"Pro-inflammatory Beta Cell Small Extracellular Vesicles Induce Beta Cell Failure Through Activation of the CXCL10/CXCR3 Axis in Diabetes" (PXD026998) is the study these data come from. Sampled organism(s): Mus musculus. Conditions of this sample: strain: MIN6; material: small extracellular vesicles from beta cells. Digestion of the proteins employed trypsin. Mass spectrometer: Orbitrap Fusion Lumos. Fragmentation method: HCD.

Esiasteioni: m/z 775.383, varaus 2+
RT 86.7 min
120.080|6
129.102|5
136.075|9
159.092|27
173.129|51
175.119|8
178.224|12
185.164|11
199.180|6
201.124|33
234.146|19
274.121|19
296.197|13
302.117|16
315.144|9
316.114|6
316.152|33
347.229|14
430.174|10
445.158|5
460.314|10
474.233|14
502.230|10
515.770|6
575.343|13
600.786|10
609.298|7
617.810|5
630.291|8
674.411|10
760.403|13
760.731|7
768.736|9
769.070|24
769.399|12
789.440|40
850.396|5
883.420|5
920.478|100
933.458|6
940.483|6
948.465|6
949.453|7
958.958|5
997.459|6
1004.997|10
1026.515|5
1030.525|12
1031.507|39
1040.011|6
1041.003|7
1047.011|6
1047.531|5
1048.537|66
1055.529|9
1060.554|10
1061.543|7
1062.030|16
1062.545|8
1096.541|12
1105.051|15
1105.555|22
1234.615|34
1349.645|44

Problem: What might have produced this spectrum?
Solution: SLDWQMDVDLLSK
Certainty: 0.99

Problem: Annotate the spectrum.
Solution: 129.10 is y1-18; 159.09 is imm. W; 173.13 is a2; 201.12 is b2; 234.15 is y2; 274.12 is internal-DW-28; 302.12 is internal-DW; 315.14 is internal-WQ; 316.15 is b3; 347.23 is y3; 430.17 is internal-DWQ; 460.31 is y4; 474.23 is a4; 502.23 is b4; 515.77 is y9-18^2; 575.34 is y5; 609.30 is y10-17^2; 617.81 is y10^2; 630.29 is b5; 674.41 is y6; 789.44 is y7; 920.48 is y8; 1030.53 is y9-18; 1031.51 is y9-17; 1048.54 is y9; 1234.62 is y10; 1349.65 is y11

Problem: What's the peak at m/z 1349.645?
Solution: It is y11 at m/z 1349.645: the last 11 residues (DWQMDVDLLSK), charge 1+.

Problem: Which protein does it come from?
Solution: 26S proteasome non-ATPase regulatory subunit 6 (Psmd6, Q99JI4), residues 60 to 72.

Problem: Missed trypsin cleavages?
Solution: No, none.

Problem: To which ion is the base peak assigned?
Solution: The signal at m/z 920.478 corresponds to y8, namely the last 8 residues (MDVDLLSK), charge 1+.